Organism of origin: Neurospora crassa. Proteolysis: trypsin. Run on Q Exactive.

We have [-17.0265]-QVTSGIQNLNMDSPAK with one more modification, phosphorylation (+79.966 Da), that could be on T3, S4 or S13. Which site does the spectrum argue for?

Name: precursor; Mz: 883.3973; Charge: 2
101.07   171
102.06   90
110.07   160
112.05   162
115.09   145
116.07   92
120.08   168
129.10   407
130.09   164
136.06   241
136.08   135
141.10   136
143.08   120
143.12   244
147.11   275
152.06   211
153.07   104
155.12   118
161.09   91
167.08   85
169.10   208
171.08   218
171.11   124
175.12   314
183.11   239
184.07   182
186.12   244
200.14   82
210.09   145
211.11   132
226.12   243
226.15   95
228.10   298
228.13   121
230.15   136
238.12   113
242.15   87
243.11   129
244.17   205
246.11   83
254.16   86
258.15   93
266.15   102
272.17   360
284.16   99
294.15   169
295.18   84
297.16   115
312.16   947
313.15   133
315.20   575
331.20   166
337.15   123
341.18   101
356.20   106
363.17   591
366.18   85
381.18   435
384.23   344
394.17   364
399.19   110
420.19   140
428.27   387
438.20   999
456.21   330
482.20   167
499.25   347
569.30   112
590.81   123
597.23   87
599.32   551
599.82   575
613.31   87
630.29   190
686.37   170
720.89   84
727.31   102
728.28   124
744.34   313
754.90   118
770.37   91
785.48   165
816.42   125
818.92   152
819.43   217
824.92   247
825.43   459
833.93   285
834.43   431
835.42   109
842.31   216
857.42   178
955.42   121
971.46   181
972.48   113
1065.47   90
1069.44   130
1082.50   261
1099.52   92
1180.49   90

The modified residue is S13: [-17.0265]-QVTSGIQNLNMDS[+79.9663]PAK. Localization to S13 is in line with b5 at 456.21, y4 at 482.20 and y7 at 842.31; localization to S4 is not. The evidence from b3 at 312.16, b5 at 456.21 and y7 at 842.31 fits S13 and not T3.

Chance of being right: 99%
Fragment matches: 147.11 -> y1 | 315.20 -> y3 | 482.20 -> y4 | 597.23 -> y5 | 728.28 -> y6 | 842.31 -> y7 | 1069.44 -> y9 | 211.11 -> b2 | 312.16 -> b3 | 399.19 -> b4 | 456.21 -> b5 | 569.30 -> b6 | 129.10 -> y1-18 | 130.09 -> y1-17 | 200.14 -> y2-18 | 384.23 -> y4-98 | 499.25 -> y5-98 | 630.29 -> y6-98 | 744.34 -> y7-98 | 857.42 -> y8-98 | 971.46 -> y9-98 | 1099.52 -> y10-98 | 1180.49 -> y10-17 | 294.15 -> b3-18 | 381.18 -> b4-18 | 438.20 -> b5-18 | 183.11 -> a2 | 284.16 -> a3 | 228.10 -> internal TSG-18 | 246.11 -> internal TSG | 258.15 -> internal SGI | 356.20 -> internal IQN | 101.07 -> Imm-Q